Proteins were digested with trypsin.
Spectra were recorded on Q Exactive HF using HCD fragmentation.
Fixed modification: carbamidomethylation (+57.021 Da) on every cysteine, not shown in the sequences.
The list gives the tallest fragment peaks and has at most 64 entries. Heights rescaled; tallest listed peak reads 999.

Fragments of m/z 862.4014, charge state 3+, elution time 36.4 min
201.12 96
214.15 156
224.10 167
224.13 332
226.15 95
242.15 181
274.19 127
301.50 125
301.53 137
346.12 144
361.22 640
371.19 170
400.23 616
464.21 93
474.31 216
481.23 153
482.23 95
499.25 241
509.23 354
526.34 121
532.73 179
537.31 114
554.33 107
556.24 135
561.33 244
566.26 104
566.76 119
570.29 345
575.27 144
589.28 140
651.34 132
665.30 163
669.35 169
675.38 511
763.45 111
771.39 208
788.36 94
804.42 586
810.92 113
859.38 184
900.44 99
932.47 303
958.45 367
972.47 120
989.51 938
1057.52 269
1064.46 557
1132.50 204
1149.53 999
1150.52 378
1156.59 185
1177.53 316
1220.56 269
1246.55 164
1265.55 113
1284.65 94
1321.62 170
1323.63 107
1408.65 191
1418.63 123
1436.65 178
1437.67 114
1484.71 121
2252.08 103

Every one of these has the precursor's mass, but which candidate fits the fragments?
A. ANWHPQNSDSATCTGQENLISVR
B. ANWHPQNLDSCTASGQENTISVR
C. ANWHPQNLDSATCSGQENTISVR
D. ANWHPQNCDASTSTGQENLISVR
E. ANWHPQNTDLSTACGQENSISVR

Which one? E, ANWHPQNTDLSTACGQENSISVR. In terms of matched b and y ions, the counts are 4 for A, 5 for B, 5 for C, 4 for D and 19 for E.

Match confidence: confident
Peak identities: 274.19: y2+ | 361.22: y3+ | 474.31: y4+ | 561.33: y5+ | 675.38: y6+ | 804.42: y7+ | 932.47: y8+ | 989.51: y9+ | 1149.53: y10+ | 575.27: y10++ | 1220.56: y11+ | 1321.62: y12+ | 1408.65: y13+ | 509.23: b4+ | 1064.46: b9+ | 532.73: b9++ | 1177.53: b10+ | 589.28: b10++ | 1436.65: b13+ | 972.47: y9-NH3+ | 1132.50: y10-NH3+ | 566.26: y10-H2O++ | 566.76: y10-NH3++ | 1246.55: b11-H2O+ | 1418.63: b13-H2O+ | 481.23: a4+ | 201.12: int. LS | 346.12: int. CGQ | 556.24: int. PQNTD